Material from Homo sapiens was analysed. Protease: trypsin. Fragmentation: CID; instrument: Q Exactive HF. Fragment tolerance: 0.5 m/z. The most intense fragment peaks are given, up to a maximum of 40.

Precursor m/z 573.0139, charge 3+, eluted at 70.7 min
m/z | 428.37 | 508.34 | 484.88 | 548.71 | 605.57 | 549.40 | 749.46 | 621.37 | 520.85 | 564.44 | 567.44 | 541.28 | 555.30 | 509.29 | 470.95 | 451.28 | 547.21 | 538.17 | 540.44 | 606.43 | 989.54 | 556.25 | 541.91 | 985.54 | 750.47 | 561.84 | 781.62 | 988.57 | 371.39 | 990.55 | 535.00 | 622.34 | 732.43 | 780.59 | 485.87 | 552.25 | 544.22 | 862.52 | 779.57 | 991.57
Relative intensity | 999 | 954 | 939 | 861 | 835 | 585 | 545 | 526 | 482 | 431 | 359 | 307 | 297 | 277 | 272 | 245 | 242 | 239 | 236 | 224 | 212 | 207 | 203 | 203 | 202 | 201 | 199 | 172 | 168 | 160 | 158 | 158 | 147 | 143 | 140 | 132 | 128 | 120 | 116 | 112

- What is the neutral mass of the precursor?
  1716.020 Da, which is the difference m/z − 1.00728 multiplied by 3.

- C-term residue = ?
  Lysine, written K.

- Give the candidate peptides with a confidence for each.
  (+304.21)-AVEHNIQIGK(+304.21) (prob. 99%)

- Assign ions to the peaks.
  b5^2+ 428.37, y2 508.34, b6^2+ 484.88, b7^2+ 548.71, b8^2+ 605.57, y4 749.46, y3 621.37, y2 isotope 509.29, y1 451.28, y4 isotope 750.47, b4^2+ 371.39, y3 isotope 622.34, y4-NH3 732.43, y5 862.52

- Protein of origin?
  Serine/threonine-protein kinase SMG1 (SMG1, Q96Q15), residues 3141 to 3150.

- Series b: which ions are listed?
  b4, b5, b6, b7 and b8.

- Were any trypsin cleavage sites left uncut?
  None.